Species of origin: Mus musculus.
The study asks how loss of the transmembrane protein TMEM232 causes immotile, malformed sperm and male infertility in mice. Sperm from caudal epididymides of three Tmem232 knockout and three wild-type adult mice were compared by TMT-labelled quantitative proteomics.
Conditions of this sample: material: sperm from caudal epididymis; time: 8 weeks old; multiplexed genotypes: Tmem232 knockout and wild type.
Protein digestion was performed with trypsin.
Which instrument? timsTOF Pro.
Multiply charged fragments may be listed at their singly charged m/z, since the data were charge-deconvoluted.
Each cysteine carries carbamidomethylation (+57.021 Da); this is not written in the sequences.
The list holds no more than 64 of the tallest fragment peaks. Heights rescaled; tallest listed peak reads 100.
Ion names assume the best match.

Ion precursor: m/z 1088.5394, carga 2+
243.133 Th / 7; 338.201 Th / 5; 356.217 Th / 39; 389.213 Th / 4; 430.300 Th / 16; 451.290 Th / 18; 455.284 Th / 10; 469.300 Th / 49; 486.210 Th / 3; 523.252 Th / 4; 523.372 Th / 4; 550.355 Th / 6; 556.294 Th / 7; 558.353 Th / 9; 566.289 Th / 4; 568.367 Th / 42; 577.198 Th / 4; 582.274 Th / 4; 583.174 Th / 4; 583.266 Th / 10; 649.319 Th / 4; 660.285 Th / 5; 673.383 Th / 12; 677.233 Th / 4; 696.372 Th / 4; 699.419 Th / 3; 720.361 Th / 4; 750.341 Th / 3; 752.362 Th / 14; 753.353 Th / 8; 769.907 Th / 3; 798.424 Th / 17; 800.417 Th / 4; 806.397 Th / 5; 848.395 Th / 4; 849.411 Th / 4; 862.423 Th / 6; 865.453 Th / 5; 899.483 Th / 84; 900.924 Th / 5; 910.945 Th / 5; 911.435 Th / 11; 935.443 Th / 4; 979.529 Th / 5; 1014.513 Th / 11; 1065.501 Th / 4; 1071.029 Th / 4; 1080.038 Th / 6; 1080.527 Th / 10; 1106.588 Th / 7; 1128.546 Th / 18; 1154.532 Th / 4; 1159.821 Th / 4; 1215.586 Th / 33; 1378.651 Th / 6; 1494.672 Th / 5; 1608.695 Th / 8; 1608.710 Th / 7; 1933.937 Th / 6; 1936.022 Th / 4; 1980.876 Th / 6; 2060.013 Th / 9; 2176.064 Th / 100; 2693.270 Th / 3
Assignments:
430.300  y(4)
558.353  y(6)
673.383  y(7)
899.483  y(9)
1014.513  y(10)
1128.546  y(11)
1215.586  y(12)
1378.651  y(13)
1608.710  y(15)
910.945  y(17) 2+
1933.937  y(18)
243.133  b(2)
356.217  b(3)
469.300  b(4)
568.367  b(5)
798.424  b(7)
338.201  b(3)-H2O
451.290  b(4)-H2O
550.355  b(5)-H2O
1080.038  prec-NH3 2+
2176.064  prec
First choice: EIILVDDYSNDPEDGALLGK, firm, 99%
Elemental formula: C95H150N22O36 | Monoisotopic mass: 2175.0583 Da | Precursor mass error: +2.7 ppm | Share of listed intensity explained: 68% | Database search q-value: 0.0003 | Protein match: Polypeptide N-acetylgalactosaminyltransferase 2 (Galnt2, Q6PB93) | Taxon: Mus musculus | Residues the ladder does not order: E1-I2, P12-E13, G15-A16, L17-K20